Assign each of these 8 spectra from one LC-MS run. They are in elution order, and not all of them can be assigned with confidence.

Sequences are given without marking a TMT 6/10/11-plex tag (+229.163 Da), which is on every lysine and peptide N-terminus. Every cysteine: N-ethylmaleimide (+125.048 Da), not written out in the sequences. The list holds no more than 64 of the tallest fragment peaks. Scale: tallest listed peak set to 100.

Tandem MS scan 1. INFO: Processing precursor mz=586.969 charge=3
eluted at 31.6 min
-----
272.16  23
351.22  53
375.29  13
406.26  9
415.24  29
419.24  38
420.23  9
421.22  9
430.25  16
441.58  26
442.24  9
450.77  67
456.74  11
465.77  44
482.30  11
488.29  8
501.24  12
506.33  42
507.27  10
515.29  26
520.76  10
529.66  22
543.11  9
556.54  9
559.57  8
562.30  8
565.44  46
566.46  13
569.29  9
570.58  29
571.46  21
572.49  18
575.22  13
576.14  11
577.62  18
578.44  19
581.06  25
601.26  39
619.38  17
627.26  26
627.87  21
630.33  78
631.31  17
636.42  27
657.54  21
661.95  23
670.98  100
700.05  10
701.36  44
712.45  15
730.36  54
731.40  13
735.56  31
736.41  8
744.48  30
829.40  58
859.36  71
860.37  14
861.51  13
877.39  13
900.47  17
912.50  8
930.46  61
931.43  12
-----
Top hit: AEAEAQAEE[Dehydrated]LSFPR
Est. probability: 85%
Modifications: dehydration on E9 | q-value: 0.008 | Residues the ladder does not order: A1-A3, P13-R14
Peak annotations:
-----
272.16  23 "y2"
351.22  53 "?"
375.29  13 "?"
406.26  9 "?"
415.24  29 "?"
419.24  38 "y3"
420.23  9 "y3+i"
421.22  9 "?"
430.25  16 "b2 or y7(2+)"
441.58  26 "?"
442.24  9 "?"
450.77  67 "b7(2+)"
456.74  11 "?"
465.77  44 "y8(2+)"
482.30  11 "?"
488.29  8 "y4-18"
501.24  12 "b3"
506.33  42 "y4"
507.27  10 "y4+i"
515.29  26 "b8(2+)"
520.76  10 "?"
529.66  22 "?"
543.11  9 "?"
556.54  9 "?"
559.57  8 "?"
562.30  8 "?"
565.44  46 "y10(2+)"
566.46  13 "?"
569.29  9 "?"
570.58  29 "?"
571.46  21 "?"
572.49  18 "?"
575.22  13 "?"
576.14  11 "?"
577.62  18 "?"
578.44  19 "?"
581.06  25 "p-18(3+)"
601.26  39 "?"
619.38  17 "y5"
627.26  26 "b10(2+)"
627.87  21 "?"
630.33  78 "b4"
631.31  17 "b4+i"
636.42  27 "?"
657.54  21 "?"
661.95  23 "b11-18(2+)"
670.98  100 "b11(2+)"
700.05  10 "?"
701.36  44 "b5"
712.45  15 "?"
730.36  54 "y6"
731.40  13 "y6+i"
735.56  31 "b12-18(2+)"
736.41  8 "?"
744.48  30 "b12(2+)"
829.40  58 "b6"
859.36  71 "y7"
860.37  14 "y7+i"
861.51  13 "?"
877.39  13 "?"
900.47  17 "b7"
912.50  8 "?"
930.46  61 "y8"
931.43  12 "y8+i"
-----

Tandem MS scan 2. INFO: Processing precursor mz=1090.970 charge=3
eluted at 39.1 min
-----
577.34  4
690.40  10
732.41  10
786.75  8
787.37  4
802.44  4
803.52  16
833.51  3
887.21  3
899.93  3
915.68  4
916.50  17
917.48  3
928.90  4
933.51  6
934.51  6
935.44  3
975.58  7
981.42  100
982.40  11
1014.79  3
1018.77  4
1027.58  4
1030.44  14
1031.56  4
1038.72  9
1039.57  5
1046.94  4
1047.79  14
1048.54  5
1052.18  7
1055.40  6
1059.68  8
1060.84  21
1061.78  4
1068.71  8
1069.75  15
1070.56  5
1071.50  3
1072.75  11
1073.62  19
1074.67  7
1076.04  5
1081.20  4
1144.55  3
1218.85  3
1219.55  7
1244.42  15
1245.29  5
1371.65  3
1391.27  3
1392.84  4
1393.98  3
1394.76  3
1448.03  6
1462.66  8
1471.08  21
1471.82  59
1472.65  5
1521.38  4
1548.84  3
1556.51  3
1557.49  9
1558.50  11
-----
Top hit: VPKPTSSSTQPEGSVLRPESGSILK selected as M+2
Est. probability: 60%
Peak annotations:
-----
577.34  4 "?"
690.40  10 "?"
732.41  10 "?"
786.75  8 "y13(2+)"
787.37  4 "?"
802.44  4 "?"
803.52  16 "?"
833.51  3 "y6"
887.21  3 "?"
899.93  3 "?"
915.68  4 "?"
916.50  17 "?"
917.48  3 "?"
928.90  4 "?"
933.51  6 "?"
934.51  6 "?"
935.44  3 "?"
975.58  7 "?"
981.42  100 "?"
982.40  11 "?"
1014.79  3 "?"
1018.77  4 "?"
1027.58  4 "b16(2+)"
1030.44  14 "?"
1031.56  4 "?"
1038.72  9 "?"
1039.57  5 "?"
1046.94  4 "?"
1047.79  14 "?"
1048.54  5 "?"
1052.18  7 "?"
1055.40  6 "?"
1059.68  8 "y8"
1060.84  21 "?"
1061.78  4 "?"
1068.71  8 "b6"
1069.75  15 "?"
1070.56  5 "?"
1071.50  3 "?"
1072.75  11 "?"
1073.62  19 "?"
1074.67  7 "?"
1076.04  5 "?"
1081.20  4 "?"
1144.55  3 "y20(2+)"
1218.85  3 "b19(2+)"
1219.55  7 "?"
1244.42  15 "?"
1245.29  5 "?"
1371.65  3 "?"
1391.27  3 "?"
1392.84  4 "?"
1393.98  3 "?"
1394.76  3 "?"
1448.03  6 "?"
1462.66  8 "?"
1471.08  21 "y24(2+)"
1471.82  59 "b10"
1472.65  5 "b10+i"
1521.38  4 "?"
1548.84  3 "?"
1556.51  3 "?"
1557.49  9 "?"
1558.50  11 "?"
-----

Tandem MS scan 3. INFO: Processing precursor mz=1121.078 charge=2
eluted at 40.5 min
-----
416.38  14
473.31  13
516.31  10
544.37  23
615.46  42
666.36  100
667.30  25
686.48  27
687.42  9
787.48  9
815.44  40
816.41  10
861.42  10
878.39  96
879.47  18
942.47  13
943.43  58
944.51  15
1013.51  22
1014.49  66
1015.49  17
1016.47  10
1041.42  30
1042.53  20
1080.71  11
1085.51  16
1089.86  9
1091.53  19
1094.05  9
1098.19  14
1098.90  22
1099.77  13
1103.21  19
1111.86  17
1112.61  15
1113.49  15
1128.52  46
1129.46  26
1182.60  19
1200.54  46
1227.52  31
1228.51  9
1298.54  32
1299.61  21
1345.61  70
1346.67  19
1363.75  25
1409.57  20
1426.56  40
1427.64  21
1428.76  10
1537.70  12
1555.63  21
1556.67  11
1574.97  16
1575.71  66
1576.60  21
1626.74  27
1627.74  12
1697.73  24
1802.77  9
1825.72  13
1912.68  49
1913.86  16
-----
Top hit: VSGAAAQ[Deamidated]QAVSYPDNLTYR
Est. probability: 95%
Modifications: deamidation on Q7 | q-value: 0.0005 | Residues the ladder does not order: P13-D14, N15-L16, T17-R19
Peak annotations:
-----
416.38  14 "?"
473.31  13 "b3"
516.31  10 "a4"
544.37  23 "b4"
615.46  42 "b5"
666.36  100 "y5"
667.30  25 "y5+i"
686.48  27 "b6"
687.42  9 "b6+i"
787.48  9 "a7"
815.44  40 "b7"
816.41  10 "b7+i"
861.42  10 "y7-17"
878.39  96 "y7"
879.47  18 "y7+i"
942.47  13 "?"
943.43  58 "b8"
944.51  15 "b8+i"
1013.51  22 "?"
1014.49  66 "b9"
1015.49  17 "b9+i"
1016.47  10 "?"
1041.42  30 "y8"
1042.53  20 "y8+i"
1080.71  11 "?"
1085.51  16 "a10"
1089.86  9 "?"
1091.53  19 "?"
1094.05  9 "?"
1098.19  14 "?"
1098.90  22 "?"
1099.77  13 "?"
1103.21  19 "?"
1111.86  17 "p-18(2+)"
1112.61  15 "?"
1113.49  15 "?"
1128.52  46 "y9"
1129.46  26 "y9+i"
1182.60  19 "b11-18"
1200.54  46 "b11"
1227.52  31 "y10"
1228.51  9 "y10+i"
1298.54  32 "y11"
1299.61  21 "y11+i"
1345.61  70 "b12-18"
1346.67  19 "?"
1363.75  25 "b12"
1409.57  20 "y12-17"
1426.56  40 "y12"
1427.64  21 "y12+i"
1428.76  10 "?"
1537.70  12 "y13-18"
1555.63  21 "y13"
1556.67  11 "y13+i"
1574.97  16 "?"
1575.71  66 "b14"
1576.60  21 "b14+i"
1626.74  27 "y14"
1627.74  12 "y14+i"
1697.73  24 "y15"
1802.77  9 "b16"
1825.72  13 "y17"
1912.68  49 "y18"
1913.86  16 "y18+i"
-----

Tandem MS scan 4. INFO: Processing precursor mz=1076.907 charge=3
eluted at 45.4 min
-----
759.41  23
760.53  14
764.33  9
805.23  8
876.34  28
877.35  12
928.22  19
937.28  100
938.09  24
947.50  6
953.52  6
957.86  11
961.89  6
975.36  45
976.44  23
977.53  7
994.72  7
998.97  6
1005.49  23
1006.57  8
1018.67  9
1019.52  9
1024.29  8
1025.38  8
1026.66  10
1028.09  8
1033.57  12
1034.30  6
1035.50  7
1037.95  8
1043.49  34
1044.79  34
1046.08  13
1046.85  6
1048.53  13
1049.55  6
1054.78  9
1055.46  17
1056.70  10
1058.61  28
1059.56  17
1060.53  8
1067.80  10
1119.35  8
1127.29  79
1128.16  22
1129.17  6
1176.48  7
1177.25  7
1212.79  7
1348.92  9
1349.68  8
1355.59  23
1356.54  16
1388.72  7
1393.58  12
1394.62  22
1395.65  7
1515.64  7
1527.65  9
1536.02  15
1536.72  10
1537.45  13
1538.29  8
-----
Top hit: SEMCAVPAPDKPALSEEEVERK selected as M+1
Est. probability: 90%
Modifications: only the fixed ones | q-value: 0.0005 | Residues the ladder does not order: S1-C4, P7-A8, P12-E16, E17-E20, R21-K22
Peak annotations:
-----
759.41  23 "?"
760.53  14 "?"
764.33  9 "?"
805.23  8 "b4"
876.34  28 "b5"
877.35  12 "b5+i"
928.22  19 "y12-18(2+) or y20(3+)"
937.28  100 "y12(2+)"
938.09  24 "?"
947.50  6 "a6"
953.52  6 "?"
957.86  11 "?"
961.89  6 "?"
975.36  45 "b6"
976.44  23 "b6+i"
977.53  7 "?"
994.72  7 "y13(2+)"
998.97  6 "?"
1005.49  23 "?"
1006.57  8 "?"
1018.67  9 "y6"
1019.52  9 "?"
1024.29  8 "?"
1025.38  8 "?"
1026.66  10 "?"
1028.09  8 "?"
1033.57  12 "?"
1034.30  6 "?"
1035.50  7 "?"
1037.95  8 "?"
1043.49  34 "y14(2+)"
1044.79  34 "?"
1046.08  13 "?"
1046.85  6 "?"
1048.53  13 "?"
1049.55  6 "?"
1054.78  9 "?"
1055.46  17 "?"
1056.70  10 "?"
1058.61  28 "?"
1059.56  17 "?"
1060.53  8 "?"
1067.80  10 "?"
1119.35  8 "?"
1127.29  79 "y16(2+)"
1128.16  22 "?"
1129.17  6 "?"
1176.48  7 "?"
1177.25  7 "?"
1212.79  7 "?"
1348.92  9 "b20(2+)"
1349.68  8 "?"
1355.59  23 "b10"
1356.54  16 "b10+i"
1388.72  7 "?"
1393.58  12 "?"
1394.62  22 "?"
1395.65  7 "?"
1515.64  7 "y11"
1527.65  9 "?"
1536.02  15 "?"
1536.72  10 "?"
1537.45  13 "?"
1538.29  8 "?"
-----

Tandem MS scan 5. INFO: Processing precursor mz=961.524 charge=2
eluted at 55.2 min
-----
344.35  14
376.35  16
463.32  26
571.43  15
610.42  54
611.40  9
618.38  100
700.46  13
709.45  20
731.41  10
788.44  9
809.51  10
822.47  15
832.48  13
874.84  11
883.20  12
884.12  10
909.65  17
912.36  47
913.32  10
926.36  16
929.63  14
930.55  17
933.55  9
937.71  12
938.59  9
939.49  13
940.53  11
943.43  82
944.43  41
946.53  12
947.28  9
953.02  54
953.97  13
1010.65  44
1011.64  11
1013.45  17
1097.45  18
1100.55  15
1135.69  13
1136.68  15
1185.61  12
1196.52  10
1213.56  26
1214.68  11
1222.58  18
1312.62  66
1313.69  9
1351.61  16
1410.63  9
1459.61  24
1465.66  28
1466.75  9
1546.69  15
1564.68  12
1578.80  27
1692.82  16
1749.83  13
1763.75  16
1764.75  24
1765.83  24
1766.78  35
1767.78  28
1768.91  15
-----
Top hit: NLNED[Dehydrated]DTSLVFSK
Est. probability: 45%
Runners-up: NLNEDD[Dehydrated]TSLVFSK, probability 45%
The site of the modification is ambiguous.
Peak annotations (top candidate):
-----
344.35  14 "b1"
376.35  16 "y1"
463.32  26 "y2"
571.43  15 "b3"
610.42  54 "y3"
611.40  9 "y3+i"
618.38  100 "?"
700.46  13 "b4"
709.45  20 "y4"
731.41  10 "?"
788.44  9 "?"
809.51  10 "?"
822.47  15 "y5"
832.48  13 "?"
874.84  11 "?"
883.20  12 "?"
884.12  10 "?"
909.65  17 "y6"
912.36  47 "b6"
913.32  10 "b6+i"
926.36  16 "?"
929.63  14 "?"
930.55  17 "?"
933.55  9 "?"
937.71  12 "?"
938.59  9 "?"
939.49  13 "?"
940.53  11 "?"
943.43  82 "?"
944.43  41 "?"
946.53  12 "?"
947.28  9 "?"
953.02  54 "?"
953.97  13 "?"
1010.65  44 "y7"
1011.64  11 "y7+i"
1013.45  17 "b7"
1097.45  18 "?"
1100.55  15 "b8"
1135.69  13 "?"
1136.68  15 "?"
1185.61  12 "?"
1196.52  10 "b9-17"
1213.56  26 "b9"
1214.68  11 "b9+i"
1222.58  18 "y9"
1312.62  66 "b10"
1313.69  9 "b10+i"
1351.61  16 "y10"
1410.63  9 "?"
1459.61  24 "b11"
1465.66  28 "y11"
1466.75  9 "y11+i"
1546.69  15 "b12"
1564.68  12 "?"
1578.80  27 "y12"
1692.82  16 "?"
1749.83  13 "?"
1763.75  16 "?"
1764.75  24 "?"
1765.83  24 "?"
1766.78  35 "?"
1767.78  28 "?"
1768.91  15 "?"
-----

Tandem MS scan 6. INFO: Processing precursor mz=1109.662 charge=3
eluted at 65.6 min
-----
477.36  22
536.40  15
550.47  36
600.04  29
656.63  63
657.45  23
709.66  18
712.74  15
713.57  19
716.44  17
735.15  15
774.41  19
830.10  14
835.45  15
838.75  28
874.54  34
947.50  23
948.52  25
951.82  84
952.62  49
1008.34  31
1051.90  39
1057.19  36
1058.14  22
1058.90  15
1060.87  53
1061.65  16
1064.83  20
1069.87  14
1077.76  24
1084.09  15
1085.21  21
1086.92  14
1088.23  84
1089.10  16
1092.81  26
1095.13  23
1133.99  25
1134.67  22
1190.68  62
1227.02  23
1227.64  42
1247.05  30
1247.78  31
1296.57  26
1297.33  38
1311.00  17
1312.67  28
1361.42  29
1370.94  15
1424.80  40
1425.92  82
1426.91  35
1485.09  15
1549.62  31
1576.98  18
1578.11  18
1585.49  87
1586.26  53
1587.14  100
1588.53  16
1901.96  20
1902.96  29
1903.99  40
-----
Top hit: none found

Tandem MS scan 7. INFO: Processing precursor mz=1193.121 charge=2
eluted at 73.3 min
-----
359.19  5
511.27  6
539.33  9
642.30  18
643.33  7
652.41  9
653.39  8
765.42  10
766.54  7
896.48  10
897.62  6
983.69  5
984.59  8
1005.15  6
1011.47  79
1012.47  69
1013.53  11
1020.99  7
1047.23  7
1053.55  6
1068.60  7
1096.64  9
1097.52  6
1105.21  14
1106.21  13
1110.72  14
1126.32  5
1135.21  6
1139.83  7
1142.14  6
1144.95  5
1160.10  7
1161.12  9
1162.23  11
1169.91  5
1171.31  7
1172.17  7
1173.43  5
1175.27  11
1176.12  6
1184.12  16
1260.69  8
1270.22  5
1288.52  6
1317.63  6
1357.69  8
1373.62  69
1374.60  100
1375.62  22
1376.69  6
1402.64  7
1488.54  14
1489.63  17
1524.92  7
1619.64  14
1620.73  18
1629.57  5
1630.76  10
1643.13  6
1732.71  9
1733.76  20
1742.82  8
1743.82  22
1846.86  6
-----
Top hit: DGHLLMDGGYINN[Deamidated]LPADIAR
Est. probability: 65%
Runners-up: DGHLLMDGGYIN[Deamidated]NLPADIAR, probability 25%
Peak annotations (top candidate):
-----
359.19  5 "y3"
511.27  6 "a3"
539.33  9 "b3"
642.30  18 "y6"
643.33  7 "y6+i"
652.41  9 "b4"
653.39  8 "?"
765.42  10 "b5"
766.54  7 "?"
896.48  10 "b6"
897.62  6 "b6+i"
983.69  5 "?"
984.59  8 "y9"
1005.15  6 "?"
1011.47  79 "b7"
1012.47  69 "?"
1013.53  11 "?"
1020.99  7 "y19(2+)"
1047.23  7 "?"
1053.55  6 "?"
1068.60  7 "b8"
1096.64  9 "?"
1097.52  6 "?"
1105.21  14 "?"
1106.21  13 "?"
1110.72  14 "?"
1126.32  5 "?"
1135.21  6 "?"
1139.83  7 "?"
1142.14  6 "?"
1144.95  5 "?"
1160.10  7 "?"
1161.12  9 "?"
1162.23  11 "?"
1169.91  5 "?"
1171.31  7 "?"
1172.17  7 "?"
1173.43  5 "?"
1175.27  11 "?"
1176.12  6 "?"
1184.12  16 "p-18(2+)"
1260.69  8 "y11"
1270.22  5 "?"
1288.52  6 "b10"
1317.63  6 "y12"
1357.69  8 "y13-17"
1373.62  69 "a11"
1374.60  100 "y13"
1375.62  22 "y13+i"
1376.69  6 "?"
1402.64  7 "?"
1488.54  14 "?"
1489.63  17 "y14"
1524.92  7 "?"
1619.64  14 "?"
1620.73  18 "y15"
1629.57  5 "?"
1630.76  10 "b13"
1643.13  6 "?"
1732.71  9 "?"
1733.76  20 "y16"
1742.82  8 "?"
1743.82  22 "b14"
1846.86  6 "y17"
-----

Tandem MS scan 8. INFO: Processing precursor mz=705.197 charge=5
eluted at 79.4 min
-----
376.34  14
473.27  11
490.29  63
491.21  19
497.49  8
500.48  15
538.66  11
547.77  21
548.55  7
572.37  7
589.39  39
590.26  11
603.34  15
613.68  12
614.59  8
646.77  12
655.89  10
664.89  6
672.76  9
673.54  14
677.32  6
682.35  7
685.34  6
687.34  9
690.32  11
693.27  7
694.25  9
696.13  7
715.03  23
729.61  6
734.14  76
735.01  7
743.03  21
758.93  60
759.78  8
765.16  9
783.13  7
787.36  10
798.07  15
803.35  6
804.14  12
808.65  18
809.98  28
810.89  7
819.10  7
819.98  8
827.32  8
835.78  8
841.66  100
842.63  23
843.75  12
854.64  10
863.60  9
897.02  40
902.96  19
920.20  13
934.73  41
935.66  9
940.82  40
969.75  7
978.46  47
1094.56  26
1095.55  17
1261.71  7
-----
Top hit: HMPTSPITPPPVPGERPPSSMVPSILVNK selected as M+1
Est. probability: 99%
Modifications: only the fixed ones | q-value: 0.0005 | Residues the ladder does not order: H1-I7, P9-V12, P13-G14, E15-M21, P23-S24
Peak annotations:
-----
376.34  14 "y1"
473.27  11 "y2-17"
490.29  63 "y2"
491.21  19 "y2+i"
497.49  8 "b7(2+)"
500.48  15 "y7(2+)"
538.66  11 "?"
547.77  21 "b8(2+)"
548.55  7 "?"
572.37  7 "y3-17"
589.39  39 "y3"
590.26  11 "y3+i"
603.34  15 "?"
613.68  12 "?"
614.59  8 "?"
646.77  12 "?"
655.89  10 "?"
664.89  6 "?"
672.76  9 "?"
673.54  14 "?"
677.32  6 "?"
682.35  7 "?"
685.34  6 "?"
687.34  9 "?"
690.32  11 "?"
693.27  7 "?"
694.25  9 "?"
696.13  7 "?"
715.03  23 "?"
729.61  6 "?"
734.14  76 "?"
735.01  7 "?"
743.03  21 "b12(2+)"
758.93  60 "?"
759.78  8 "?"
765.16  9 "?"
783.13  7 "?"
787.36  10 "?"
798.07  15 "?"
803.35  6 "?"
804.14  12 "?"
808.65  18 "b21(3+)"
809.98  28 "y21(3+)"
810.89  7 "?"
819.10  7 "?"
819.98  8 "b14(2+)"
827.32  8 "?"
835.78  8 "?"
841.66  100 "b22(3+)"
842.63  23 "?"
843.75  12 "?"
854.64  10 "?"
863.60  9 "?"
897.02  40 "?"
902.96  19 "b24(3+)"
920.20  13 "?"
934.73  41 "?"
935.66  9 "?"
940.82  40 "b25(3+)"
969.75  7 "?"
978.46  47 "b26(3+)"
1094.56  26 "b8"
1095.55  17 "b8+i"
1261.71  7 "b22(2+)"
-----

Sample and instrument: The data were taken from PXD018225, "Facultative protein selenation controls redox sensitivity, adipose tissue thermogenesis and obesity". Taxonomy: Mus musculus. Proteolytic enzyme: trypsin. Instrument: LTQ Orbitrap Velos; fragmentation: CID. Fragment tolerance: 0.5 m/z.